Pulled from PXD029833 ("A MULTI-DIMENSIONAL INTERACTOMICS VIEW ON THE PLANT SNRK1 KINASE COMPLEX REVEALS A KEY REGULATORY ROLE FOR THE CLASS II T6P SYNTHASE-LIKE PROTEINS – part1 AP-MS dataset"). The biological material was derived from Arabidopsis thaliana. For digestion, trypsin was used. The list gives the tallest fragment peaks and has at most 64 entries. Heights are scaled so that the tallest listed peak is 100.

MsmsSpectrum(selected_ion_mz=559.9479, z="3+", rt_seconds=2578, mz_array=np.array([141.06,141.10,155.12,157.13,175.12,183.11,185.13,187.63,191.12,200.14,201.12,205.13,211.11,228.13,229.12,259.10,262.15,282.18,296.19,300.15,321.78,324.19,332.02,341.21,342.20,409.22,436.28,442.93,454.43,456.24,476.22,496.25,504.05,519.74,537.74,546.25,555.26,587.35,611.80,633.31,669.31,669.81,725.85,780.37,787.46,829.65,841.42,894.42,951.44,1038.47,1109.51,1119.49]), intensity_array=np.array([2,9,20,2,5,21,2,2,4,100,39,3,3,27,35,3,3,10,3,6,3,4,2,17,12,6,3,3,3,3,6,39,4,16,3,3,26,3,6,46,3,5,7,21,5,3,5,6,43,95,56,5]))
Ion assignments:
157.13 int. LA-28
175.12 y1
185.13 int. LA
200.14 a2
201.12 int. LD-28
211.11 b2-17
228.13 b2
229.12 int. LD
259.10 int. SGN
262.15 y2
300.15 int. DLA
324.19 b3-17
341.21 b3
342.20 int. LLD
409.22 y3
456.24 b4
476.22 y8(2+)
496.25 y4
519.74 y9(2+)
546.25 y10-18(2+)
555.26 y10(2+)
611.80 y11(2+)
633.31 y5
669.31 y12(2+)
669.81 y12(2+)+i
725.85 y13(2+)
780.37 y6
894.42 y7
951.44 y8
1038.47 y9
1109.51 y10
Possible peptides:
* NLLDLASGNFHSFSR [99%]
Modified residues: none
Chemical formula: C74H112N22O23
Calculated mass: 1676.8271 Da
Error: -3.1 ppm
Neutral mass: 1676.822 Da